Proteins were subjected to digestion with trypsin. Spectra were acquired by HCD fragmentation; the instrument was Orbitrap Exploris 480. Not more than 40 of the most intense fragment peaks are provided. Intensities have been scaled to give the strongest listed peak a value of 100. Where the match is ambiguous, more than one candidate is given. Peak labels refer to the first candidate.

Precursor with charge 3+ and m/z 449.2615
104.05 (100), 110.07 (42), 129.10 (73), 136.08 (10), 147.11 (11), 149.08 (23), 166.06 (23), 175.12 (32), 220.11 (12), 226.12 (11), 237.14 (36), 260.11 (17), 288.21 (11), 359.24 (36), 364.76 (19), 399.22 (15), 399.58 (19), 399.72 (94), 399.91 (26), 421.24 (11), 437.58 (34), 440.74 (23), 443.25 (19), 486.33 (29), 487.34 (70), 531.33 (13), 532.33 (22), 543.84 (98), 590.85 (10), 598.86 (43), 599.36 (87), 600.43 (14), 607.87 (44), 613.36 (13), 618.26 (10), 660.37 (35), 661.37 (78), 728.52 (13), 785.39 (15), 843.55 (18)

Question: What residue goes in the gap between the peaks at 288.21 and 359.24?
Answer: Between the peaks lies a gap of 71.03, matching alanine (A), for which the residue mass is 71.04.

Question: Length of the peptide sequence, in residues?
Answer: 11 amino acid residues.

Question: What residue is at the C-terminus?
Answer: R = arginine.

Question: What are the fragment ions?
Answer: 175.12 y1 +R, 288.21 y2 +L, 359.24 y3 +A, 487.34 y4 +K, 600.43 y5 +I, 728.52 y6 +K, 364.76 y6^2, 843.55 y7 +D, 486.33 y8^2 +K, 543.84 y9^2 +D, 607.87 y10^2 +Q, 260.11 b2 +MQ, 618.26 b5 +DKD, 598.86 y10-H2O^2, 599.36 y10-NH3^2, 104.05 imm M

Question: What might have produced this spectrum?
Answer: MQDKDKIKALR
Conf.: 99%
Alternative assignments: none in contention

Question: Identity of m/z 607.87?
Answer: The m/z 607.87 peak is y10^2, meaning the last 10 residues (QDKDKIKALR), charge 2+.

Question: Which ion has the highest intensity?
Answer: mz=104.05; ion=imm M; description=the immonium ion of methionine

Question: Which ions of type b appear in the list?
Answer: b2 and b5.